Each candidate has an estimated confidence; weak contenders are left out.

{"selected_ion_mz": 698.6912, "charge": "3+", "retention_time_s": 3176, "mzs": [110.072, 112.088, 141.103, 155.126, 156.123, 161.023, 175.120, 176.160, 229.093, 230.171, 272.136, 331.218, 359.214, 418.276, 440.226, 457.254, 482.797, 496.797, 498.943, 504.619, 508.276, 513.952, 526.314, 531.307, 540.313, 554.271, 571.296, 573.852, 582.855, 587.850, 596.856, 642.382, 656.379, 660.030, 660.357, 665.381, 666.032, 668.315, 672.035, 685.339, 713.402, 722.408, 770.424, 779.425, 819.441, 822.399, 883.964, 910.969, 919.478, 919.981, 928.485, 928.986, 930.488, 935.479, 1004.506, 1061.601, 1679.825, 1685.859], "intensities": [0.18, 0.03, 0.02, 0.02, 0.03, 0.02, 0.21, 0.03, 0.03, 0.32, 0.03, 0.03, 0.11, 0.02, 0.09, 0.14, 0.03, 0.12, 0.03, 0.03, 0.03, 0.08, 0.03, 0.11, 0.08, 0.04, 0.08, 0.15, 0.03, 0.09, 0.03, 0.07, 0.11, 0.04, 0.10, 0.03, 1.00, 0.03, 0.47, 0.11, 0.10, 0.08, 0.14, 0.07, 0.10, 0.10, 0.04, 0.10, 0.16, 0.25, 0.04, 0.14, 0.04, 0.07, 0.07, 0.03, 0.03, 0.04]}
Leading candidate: [+229.1629]-EFK[+229.1629]ES[+79.9663]LHNNPANR (secure, 99%)
Precursor mass error: +2.7 ppm; Explained intensity: 60%; Bonds covered: 8 of 12; Taxon: Mus musculus; Measured neutral mass: 2093.052 Da
Ions assigned:
110.072,immonium H
112.088,immonium R-NH3
175.120,y1
229.093,int(NN)
230.171,whole tag
272.136,y2-NH3
331.218,a1
359.214,b1
440.226,y4-NH3
457.254,y4
496.797,b4++
531.307,b5-H3PO4++
554.271,y5-NH3
571.296,y5
587.850,b6-H3PO4++
656.379,b7-H3PO4++
666.032,precursor-H3PO4+++
668.315,y6-NH3
685.339,y6
713.402,b8-H3PO4++
770.424,b9-H3PO4++
819.441,y12-H3PO4++
822.399,y7
935.479,y8
1004.506,y9-H3PO4
1061.601,b5-H3PO4

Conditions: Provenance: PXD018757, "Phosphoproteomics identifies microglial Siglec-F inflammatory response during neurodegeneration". Origin (species): Mus musculus. Urea lysis, trypsin digestion, TMT 6/10-plex labelling, pTyr IP plus IMAC, pSer/pThr motif IP, high-pH fractionation, Fe-NTA; nanoLC-MS/MS on Q Exactive Plus/HF-X Orbitrap, HCD. Digestion of the proteins employed trypsin. Fragmentation technique: HCD.